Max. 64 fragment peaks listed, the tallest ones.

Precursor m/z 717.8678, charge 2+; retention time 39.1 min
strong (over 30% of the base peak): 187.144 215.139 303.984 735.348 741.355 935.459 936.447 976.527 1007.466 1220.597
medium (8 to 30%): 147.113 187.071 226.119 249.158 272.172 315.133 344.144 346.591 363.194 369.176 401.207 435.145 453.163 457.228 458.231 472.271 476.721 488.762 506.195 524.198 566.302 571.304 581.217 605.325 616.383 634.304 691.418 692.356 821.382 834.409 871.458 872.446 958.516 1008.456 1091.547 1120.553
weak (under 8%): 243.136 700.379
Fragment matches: 272.172 = y2, 634.304 = y5, 735.348 = y6, 834.409 = y7, 935.459 = y8, 1091.547 = y10, 1220.597 = y11, 215.139 = b2, 401.207 = b4, 700.379 = b7, 871.458 = y8-64, 187.144 = a2
Candidate: TIEGVTVTSQM(+15.99)PR
Chance of being right: 99%
Monoisotopic mass: 1433.7184 Da
Intensity explained: 34%
Bonds covered: 8 of 12
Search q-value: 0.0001
Protein match: AP-3 complex subunit mu-2 (AP3M2, E1B763)
Location: 360-372
Taxon: Bos taurus
Order not fixed by the main ion series: T1-I2, S9-M11, P12-R13
Probable second peptide in the scan: ADQLADESLESTR/2 at m/z 717.84, with 187.071 = b2, 315.133 = b3, 605.325 = y5, 692.356 = y6, 1007.466 = y9, 1120.553 = y10

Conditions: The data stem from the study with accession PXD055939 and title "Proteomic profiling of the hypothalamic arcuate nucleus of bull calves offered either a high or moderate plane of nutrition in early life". In terms of species, the sample is from Bos taurus. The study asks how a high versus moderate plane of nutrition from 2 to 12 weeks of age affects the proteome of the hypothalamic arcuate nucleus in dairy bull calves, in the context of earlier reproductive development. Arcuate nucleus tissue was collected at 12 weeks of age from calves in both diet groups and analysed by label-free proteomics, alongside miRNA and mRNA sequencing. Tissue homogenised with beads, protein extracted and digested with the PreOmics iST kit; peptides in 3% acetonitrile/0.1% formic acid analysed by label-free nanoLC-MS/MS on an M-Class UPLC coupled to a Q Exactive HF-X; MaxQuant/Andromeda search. The digesting enzyme was trypsin. Fragmentation was done with HCD.